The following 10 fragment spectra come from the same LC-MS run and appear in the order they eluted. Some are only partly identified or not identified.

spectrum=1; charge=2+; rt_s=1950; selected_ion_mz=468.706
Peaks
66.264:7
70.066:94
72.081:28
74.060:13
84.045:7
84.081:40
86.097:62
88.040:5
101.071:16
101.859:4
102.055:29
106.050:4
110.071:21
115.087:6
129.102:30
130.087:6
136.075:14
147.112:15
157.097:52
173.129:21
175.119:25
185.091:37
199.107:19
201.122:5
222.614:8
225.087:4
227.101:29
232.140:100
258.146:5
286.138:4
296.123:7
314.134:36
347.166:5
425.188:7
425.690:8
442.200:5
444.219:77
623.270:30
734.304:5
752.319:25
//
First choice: not identified
Measured neutral mass: 935.397 Da

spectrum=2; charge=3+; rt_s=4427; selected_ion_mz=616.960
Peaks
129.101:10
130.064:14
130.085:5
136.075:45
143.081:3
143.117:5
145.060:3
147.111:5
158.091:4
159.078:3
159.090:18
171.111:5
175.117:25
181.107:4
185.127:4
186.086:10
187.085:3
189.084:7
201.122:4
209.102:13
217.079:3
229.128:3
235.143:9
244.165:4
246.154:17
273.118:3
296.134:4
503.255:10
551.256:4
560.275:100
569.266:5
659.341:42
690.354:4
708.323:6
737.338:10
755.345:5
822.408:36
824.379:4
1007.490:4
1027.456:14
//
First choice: AHSATTWSGQYVGGAEAR - 0.99
Modifications: none
Measured neutral mass: 1847.858 Da
What each peak is: 136.08 is immonium Y, 145.06 is internal SG, 158.09 is y1-17, 159.09 is immonium W, 175.12 is y1, 181.11 is a2, 186.09 is internal GQ, 209.10 is b2, 229.13 is y2-17, 246.15 is y2, 273.12 is internal SGQ, 296.13 is b3, 503.26 is y5, 551.26 is b6-18, 560.28 is y6, 569.27 is b6, 659.34 is y7, 737.34 is b7-18, 755.35 is b7, 822.41 is y8, 1007.49 is y10, 1027.46 is b10

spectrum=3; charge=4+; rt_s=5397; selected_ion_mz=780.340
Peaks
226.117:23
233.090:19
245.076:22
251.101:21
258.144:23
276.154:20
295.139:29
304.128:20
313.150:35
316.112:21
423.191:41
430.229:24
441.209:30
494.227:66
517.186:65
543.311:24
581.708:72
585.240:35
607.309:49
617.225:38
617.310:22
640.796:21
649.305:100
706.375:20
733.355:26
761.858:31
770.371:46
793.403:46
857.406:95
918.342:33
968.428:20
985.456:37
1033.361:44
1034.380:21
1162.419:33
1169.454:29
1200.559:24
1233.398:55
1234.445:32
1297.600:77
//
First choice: NSMHVDM(diox)ADEAYSIGPAPSQQSYLAM(ox)EK - 0.45; alternatively NSM(diox)HVDMADEAYSIGPAPSQQSYLAM(ox)EK - 0.40
Measured neutral mass: 3117.331 Da
What each peak is (first sequence): 226.12 is internal GPA, 233.09 is internal YS-18, 245.08 is internal DE, 251.10 is internal YS, 258.14 is y2-18, 276.15 is y2, 295.14 is internal PSQ-18, 313.15 is internal PSQ, 316.11 is internal ADE, 423.19 is y3, 430.23 is y4-64, 441.21 is internal PSQQ, 494.23 is y4, 517.19 is b9^2, 543.31 is y5-64, 581.71 is b10^2, 607.31 is y5, 617.23 is b11^2, 617.31 is y11-64^2, 640.80 is y11-17^2, 649.31 is y11^2, 706.38 is y6-64, 733.36 is y13^2, 761.86 is y14^2, 770.37 is y6, 793.40 is y7-64, 857.41 is y7, 918.34 is b8, 968.43 is y8-17, 985.46 is y8, 1033.36 is b9, 1162.42 is b10, 1200.56 is y10, 1297.60 is y11

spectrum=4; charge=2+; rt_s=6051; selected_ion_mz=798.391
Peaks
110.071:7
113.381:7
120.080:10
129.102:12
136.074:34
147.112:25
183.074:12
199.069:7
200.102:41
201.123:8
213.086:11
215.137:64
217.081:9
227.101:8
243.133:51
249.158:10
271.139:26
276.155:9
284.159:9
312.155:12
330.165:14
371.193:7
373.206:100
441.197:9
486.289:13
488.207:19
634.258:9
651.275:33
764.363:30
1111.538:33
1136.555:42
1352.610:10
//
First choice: LESEPDFQYIPEK picked at isotope +1 - 0.99
Modifications: none
Measured neutral mass: 1594.767 Da (M+1 peak)
What each peak is: 120.08 is immonium F, 129.10 is y1-18, 136.07 is immonium Y, 147.11 is y1, 199.07 is internal ES-18, 213.09 is internal PD, 215.14 is a2, 217.08 is internal ES, 227.10 is internal EP, 243.13 is b2, 276.16 is y2, 312.16 is b3-18, 330.17 is b3, 373.21 is y3, 441.20 is b4-18, 486.29 is y4, 651.28 is internal PDFQY, 1136.56 is y9, 1352.61 is y11

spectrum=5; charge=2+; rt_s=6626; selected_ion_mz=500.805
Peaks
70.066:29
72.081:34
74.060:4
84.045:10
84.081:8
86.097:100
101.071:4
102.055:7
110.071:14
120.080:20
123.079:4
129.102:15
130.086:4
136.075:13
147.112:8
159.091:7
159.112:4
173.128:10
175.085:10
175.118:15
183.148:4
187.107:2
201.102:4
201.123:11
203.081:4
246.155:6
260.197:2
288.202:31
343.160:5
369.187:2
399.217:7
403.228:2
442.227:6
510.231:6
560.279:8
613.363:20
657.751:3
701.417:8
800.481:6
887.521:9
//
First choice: ISVNDVIIK - 0.75
Measured neutral mass: 999.595 Da
What each peak is: 72.08 is immonium V, 84.08 is immonium K-17, 86.10 is immonium L/I, 129.10 is y1-18, 130.09 is y1-17, 147.11 is y1, 159.11 is internal SV-28, 173.13 is a2, 187.11 is internal SV, 201.12 is b2, 260.20 is y2, 442.23 is internal NDVI, 701.42 is y6, 800.48 is y7, 887.52 is y8

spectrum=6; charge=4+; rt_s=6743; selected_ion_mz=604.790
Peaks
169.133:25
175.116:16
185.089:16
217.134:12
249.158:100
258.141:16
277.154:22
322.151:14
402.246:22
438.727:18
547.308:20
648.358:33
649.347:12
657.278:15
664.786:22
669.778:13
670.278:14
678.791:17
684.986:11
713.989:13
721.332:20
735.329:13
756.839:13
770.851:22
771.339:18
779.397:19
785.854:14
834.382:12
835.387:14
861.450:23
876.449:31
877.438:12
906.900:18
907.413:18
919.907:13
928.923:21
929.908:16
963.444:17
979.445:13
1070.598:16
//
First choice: YLSPVSAEGAQGGTIAPMTGTIEK, carrying a calcium ion in place of two protons (+37.947 Da) at an undetermined site - 0.40
Measured neutral mass: 2415.131 Da
What each peak is: 249.16 is a2, 258.14 is y2-18, 277.15 is b2, 438.73 is y8^2, 547.31 is y5, 648.36 is y6, 779.40 is y7, 876.45 is y8, 928.92 is y19^2

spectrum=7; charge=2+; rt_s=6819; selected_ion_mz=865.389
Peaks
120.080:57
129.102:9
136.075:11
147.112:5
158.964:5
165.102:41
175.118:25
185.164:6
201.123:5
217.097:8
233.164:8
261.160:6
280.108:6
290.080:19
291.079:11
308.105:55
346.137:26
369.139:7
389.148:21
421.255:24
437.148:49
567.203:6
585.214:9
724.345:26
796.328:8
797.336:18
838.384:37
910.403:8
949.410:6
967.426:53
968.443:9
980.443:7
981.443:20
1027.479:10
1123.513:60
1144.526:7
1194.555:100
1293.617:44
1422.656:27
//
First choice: FC(cam)EVAK(fo)ENGMDVFR - 0.90
Modifications: carbamidomethylation on C2 and formylation on K6
Measured neutral mass: 1728.763 Da
What each peak is: 120.08 is immonium F, 175.12 is y1, 280.11 is a2, 290.08 is internal C(cam)E, 308.11 is b2, 389.15 is internal C(cam)EV, 421.26 is y3, 437.15 is b3, 724.35 is y6, 838.38 is y7, 949.41 is y8-18, 967.43 is y8, 1123.51 is y9, 1194.56 is y10, 1293.62 is y11, 1422.66 is y12

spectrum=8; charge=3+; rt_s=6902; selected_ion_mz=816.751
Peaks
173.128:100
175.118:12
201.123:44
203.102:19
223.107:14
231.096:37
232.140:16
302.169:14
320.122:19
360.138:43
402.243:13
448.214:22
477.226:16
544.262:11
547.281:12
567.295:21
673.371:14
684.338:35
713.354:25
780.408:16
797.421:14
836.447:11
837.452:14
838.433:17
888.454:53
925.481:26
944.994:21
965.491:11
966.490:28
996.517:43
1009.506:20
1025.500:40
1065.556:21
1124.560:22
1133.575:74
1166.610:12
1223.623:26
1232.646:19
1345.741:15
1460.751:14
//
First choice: TVTEEITDVDLVHAQIHVSEGR - 0.99
Modifications: none
Measured neutral mass: 2447.231 Da
What each peak is: 173.13 is a2, 175.12 is y1, 201.12 is b2, 203.10 is internal TE-28, 231.10 is internal TE, 232.14 is y2, 302.17 is b3, 360.14 is internal TEE, 448.21 is y4, 547.28 is y5, 567.30 is y10^2, 673.37 is y12^2, 684.34 is y6, 780.41 is y14^2, 797.42 is y7, 888.45 is y16^2, 925.48 is y8, 944.99 is y17^2, 996.52 is y9, 1009.51 is y18^2, 1124.56 is y20^2, 1133.58 is y10, 1232.65 is y11, 1345.74 is y12, 1460.75 is y13

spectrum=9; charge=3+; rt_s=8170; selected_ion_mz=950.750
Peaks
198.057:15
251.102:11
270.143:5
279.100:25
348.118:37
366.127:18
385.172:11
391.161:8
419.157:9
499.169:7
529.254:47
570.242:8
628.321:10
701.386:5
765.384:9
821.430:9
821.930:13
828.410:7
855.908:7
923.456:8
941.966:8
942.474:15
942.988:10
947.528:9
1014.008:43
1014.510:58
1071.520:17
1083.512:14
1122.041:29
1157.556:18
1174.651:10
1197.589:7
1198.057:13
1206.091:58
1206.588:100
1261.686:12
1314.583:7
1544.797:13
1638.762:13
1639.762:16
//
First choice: M(ox)MYGVSPWGDAPIDFEN(deam)SAHVPC(cam)PR - 0.45; alternatively MM(ox)YGVSPWGDAPIDFEN(deam)SAHVPC(cam)PR - 0.40
Measured neutral mass: 2849.228 Da
What each peak is (first sequence): 499.17 is b4, 529.25 is y4, 628.32 is y5, 765.38 is y6, 855.91 is y15^2, 923.46 is y8, 1314.58 is y11, 1639.76 is y14

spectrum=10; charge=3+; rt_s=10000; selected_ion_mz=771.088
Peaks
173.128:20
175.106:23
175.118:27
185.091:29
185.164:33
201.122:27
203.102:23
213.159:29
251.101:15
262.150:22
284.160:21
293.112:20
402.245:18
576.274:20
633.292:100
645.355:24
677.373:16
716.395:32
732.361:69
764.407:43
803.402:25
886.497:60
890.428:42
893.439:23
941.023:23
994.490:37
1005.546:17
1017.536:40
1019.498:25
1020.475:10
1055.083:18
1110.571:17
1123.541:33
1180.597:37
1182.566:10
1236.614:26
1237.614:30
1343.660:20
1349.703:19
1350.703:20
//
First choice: TTVEYLIK(me)LLETESFQLNR - 0.85
Modifications: methylation on K8
Measured neutral mass: 2310.242 Da
What each peak is: 175.11 is a2, 175.12 is y1, 185.09 is b2-18, 203.10 is b2, 284.16 is b3-18, 402.25 is y3, 576.27 is b5-18, 677.37 is y5, 764.41 is y6, 893.44 is y7, 941.02 is y15^2, 994.49 is y8, 1005.55 is y16^2, 1055.08 is y17^2, 1123.54 is y9, 1236.61 is y10, 1237.61 is y10 M+1, 1349.70 is y11, 1350.70 is y11 M+1

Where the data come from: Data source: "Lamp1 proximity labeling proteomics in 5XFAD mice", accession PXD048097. Organism(s): Mus musculus. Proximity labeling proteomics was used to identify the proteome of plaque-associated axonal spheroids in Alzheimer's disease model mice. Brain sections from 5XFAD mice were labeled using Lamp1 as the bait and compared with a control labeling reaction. For digestion, trypsin was used. The instrument in this experiment was Q Exactive; ions were fragmented by HCD.